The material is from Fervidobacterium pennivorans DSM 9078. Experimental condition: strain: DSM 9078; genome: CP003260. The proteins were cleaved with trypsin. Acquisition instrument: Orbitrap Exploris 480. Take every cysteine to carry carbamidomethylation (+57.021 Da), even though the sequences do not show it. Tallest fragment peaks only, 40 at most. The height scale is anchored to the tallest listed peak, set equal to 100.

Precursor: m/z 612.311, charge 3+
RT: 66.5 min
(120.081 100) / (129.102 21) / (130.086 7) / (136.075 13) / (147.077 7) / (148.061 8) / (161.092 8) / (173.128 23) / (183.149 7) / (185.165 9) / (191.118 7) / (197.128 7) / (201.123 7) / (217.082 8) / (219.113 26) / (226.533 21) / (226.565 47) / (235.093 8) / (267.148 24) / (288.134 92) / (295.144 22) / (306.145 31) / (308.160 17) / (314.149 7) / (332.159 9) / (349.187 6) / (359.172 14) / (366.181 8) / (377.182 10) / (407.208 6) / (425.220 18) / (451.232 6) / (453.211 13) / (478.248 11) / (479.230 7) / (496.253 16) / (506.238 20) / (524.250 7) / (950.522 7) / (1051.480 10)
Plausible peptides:
1. TVIDNLKFVEENEER (confidence 60%)
Observed mass: 1833.911 Da
Fragment assignments:
- 120.081: F immonium
- 173.128: a2
- 201.123: b2
- 1051.480: y8